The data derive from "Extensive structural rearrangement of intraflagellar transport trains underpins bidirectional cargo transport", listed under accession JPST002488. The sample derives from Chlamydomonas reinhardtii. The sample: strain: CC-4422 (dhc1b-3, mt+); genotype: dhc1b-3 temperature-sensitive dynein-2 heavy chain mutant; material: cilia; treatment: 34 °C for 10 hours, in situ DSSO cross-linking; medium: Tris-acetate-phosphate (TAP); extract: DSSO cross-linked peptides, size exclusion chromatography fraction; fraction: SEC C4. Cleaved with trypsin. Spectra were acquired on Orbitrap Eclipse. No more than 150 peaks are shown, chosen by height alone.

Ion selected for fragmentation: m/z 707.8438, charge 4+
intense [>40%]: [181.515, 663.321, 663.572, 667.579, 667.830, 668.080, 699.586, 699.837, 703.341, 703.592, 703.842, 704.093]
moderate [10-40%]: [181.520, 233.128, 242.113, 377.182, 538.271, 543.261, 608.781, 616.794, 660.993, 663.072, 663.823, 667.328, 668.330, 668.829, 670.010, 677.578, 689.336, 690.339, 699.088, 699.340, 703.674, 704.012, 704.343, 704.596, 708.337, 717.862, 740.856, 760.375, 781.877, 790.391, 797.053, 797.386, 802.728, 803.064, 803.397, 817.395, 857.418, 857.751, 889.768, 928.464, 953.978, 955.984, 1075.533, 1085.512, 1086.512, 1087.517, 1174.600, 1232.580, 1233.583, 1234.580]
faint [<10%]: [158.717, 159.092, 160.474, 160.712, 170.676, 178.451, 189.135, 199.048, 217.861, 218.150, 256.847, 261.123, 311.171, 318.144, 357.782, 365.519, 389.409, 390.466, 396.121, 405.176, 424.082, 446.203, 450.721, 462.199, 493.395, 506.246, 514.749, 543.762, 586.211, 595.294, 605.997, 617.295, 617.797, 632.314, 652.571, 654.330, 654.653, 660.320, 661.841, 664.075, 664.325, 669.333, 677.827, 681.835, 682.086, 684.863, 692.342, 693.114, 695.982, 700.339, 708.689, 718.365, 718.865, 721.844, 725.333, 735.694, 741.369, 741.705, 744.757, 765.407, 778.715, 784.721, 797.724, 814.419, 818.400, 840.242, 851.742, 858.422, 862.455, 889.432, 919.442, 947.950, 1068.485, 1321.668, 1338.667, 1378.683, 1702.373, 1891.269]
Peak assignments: y2+ = 218.150 | y5+ = 632.314 | y6+ = 689.336 | y7+ = 760.375 | y8+ = 817.395 | y18+++ = 660.320 | b3+ = 242.113 | b4+ = 405.176 | b5+ = 462.199 | b7+ = 703.341 | y9-H2O++ = 450.721 | y10-H2O++ = 514.749 | y11-H2O+ = 1085.512 | y11-H2O++ = 543.261 | y12-H2O+ = 1232.580 | y12-H2O++ = 616.794 | a4+ = 377.182 | precursor-NH3++++ = 703.592 | internal GPY = 318.144 | internal PYGQ = 446.203 | imm(W) = 159.092 | y11-H2O++ iso1 = 543.762 | y12-H2O++ iso1 = 617.295 | y12-H2O++ iso2 = 617.797 | y6+ iso1 = 690.339 | precursor-NH3++++ iso1 = 703.842 | precursor-NH3++++ iso2 = 704.093 | precursor-NH3++++ iso3 = 704.343 | y8+ iso1 = 818.400 | y11-H2O+ iso1 = 1086.512 | y11-H2O+ iso2 = 1087.517 | y12-H2O+ iso1 = 1233.583 | y12-H2O+ iso2 = 1234.580
Top hit: SGPYGQIFRPDNFVFGQTGAGNNWAK
Estimated confidence: strong, 90%
PTMs: none
Calculated mass: 2827.3467 Da
Mass error: -0.2 ppm
Intensity explained: 31%
Cleavages seen: 10 of 25
Protein match: Tubulin beta-1/beta-2 chain (TUBB1, P04690)
Location: 78-103
Organism: Chlamydomonas reinhardtii
Precursor neutral mass: 2827.346 Da
Order taken from the database: S1-P3, Q6-I7, R9-T18, N22-W24, A25-K26